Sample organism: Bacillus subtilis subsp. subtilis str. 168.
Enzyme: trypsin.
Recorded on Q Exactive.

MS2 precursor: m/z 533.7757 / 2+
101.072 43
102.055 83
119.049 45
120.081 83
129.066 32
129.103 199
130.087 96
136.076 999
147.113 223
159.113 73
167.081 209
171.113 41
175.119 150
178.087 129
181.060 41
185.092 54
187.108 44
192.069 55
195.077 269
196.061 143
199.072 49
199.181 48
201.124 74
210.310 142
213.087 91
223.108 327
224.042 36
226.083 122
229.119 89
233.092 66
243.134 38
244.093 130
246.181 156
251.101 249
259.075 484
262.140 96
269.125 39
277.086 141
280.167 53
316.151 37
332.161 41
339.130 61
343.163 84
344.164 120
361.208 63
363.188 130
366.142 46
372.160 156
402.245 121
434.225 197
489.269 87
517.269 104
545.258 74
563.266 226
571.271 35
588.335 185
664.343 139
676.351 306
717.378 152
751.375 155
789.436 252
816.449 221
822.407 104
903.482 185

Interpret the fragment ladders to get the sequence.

Precursor m/z = 533.7757, charge = 2+, neutral mass = 1065.537 Da.

From a start of water plus a proton (19.018), the y ions read from the C-terminal end:
y1 147.113: +128.095 = K
y2 246.181: +99.068 = V
y3 361.208: +115.027 = D
y4 489.269: +128.061 = Q
y5 588.335: +99.066 = V
y6 717.378: +129.043 = E
y7 816.449: +99.071 = V
y8 903.482: +87.033 = S
Final y -> MH+: 163.06 = Y

The matched peptide reads YSVEVQDVK and has a calculated mass of 1065.534 Da.

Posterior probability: 0.99
Labelled peaks: 136.076 imm(Y); 223.108 a2; 251.101 b2; 147.113 y1; 816.449 y7; 129.103 y1-18; 903.482 y8; 588.335 y5; 246.181 y2; 717.378 y6; 130.087 y1-17; 489.269 y4; 343.163 internal VQD; 102.055 imm(E); 233.092 b2-18; 361.208 y3; 101.072 imm(Q); 332.161 b3-18; 316.151 internal SVE